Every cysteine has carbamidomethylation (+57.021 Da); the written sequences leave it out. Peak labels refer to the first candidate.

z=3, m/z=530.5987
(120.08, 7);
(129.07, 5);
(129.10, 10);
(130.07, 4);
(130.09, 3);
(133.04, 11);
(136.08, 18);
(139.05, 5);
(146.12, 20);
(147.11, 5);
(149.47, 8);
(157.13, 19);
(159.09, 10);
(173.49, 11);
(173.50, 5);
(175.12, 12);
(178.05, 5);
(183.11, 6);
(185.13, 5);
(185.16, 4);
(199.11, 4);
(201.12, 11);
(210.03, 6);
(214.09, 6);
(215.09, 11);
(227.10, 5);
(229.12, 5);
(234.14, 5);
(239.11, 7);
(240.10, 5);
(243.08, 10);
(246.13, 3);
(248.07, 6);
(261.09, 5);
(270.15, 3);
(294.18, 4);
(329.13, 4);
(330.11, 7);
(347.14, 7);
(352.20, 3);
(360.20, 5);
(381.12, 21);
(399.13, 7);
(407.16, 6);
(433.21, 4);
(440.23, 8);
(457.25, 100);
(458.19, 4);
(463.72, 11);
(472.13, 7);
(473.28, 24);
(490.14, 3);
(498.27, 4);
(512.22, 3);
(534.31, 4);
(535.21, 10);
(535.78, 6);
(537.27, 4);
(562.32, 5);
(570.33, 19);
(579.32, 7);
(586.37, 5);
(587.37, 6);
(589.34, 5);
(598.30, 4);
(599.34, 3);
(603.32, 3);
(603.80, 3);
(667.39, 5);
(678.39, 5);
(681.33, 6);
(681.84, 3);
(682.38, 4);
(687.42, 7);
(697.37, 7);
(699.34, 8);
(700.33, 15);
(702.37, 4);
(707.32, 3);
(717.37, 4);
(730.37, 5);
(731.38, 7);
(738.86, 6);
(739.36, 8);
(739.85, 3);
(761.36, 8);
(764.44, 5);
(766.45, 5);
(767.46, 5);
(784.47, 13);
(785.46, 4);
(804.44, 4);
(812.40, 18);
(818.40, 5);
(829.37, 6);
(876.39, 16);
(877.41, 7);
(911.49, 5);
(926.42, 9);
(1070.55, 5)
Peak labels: {"y1-H2O": 129.10, "y1-NH3": 130.09, "Y immonium": 136.08, "y1": 147.11, "a2": 201.12, "b2": 229.12, "y2": 234.14, "y9 2+": 535.78, "y5": 562.32, "y11 2+": 681.33, "y12 2+": 738.86, "y12 2+ iso1": 739.36, "y7": 804.44, "y9": 1070.55}
Proposed peptides:
* LDYQHEIESLQSK	0.90
Formula: C69H108N18O25
Precursor error: +0.6 ppm
Explained intensity: 12%
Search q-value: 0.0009
From protein: CAP-Gly domain-containing linker protein 1 (Clip1, Q922J3)
Protein's organism: Mus musculus
Another precursor seems to contribute: AGYQDMPEYENFK, charge 3, m/z 531.23; its peaks: b2 129.07, y2 294.18, b5 535.21, y5 700.33, y6 829.37, y7 926.42

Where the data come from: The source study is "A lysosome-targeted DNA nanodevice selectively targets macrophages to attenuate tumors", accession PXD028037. Organism(s): Mus musculus. Digested with trypsin. The instrument was Orbitrap Fusion Lumos, and the fragmentation method was HCD.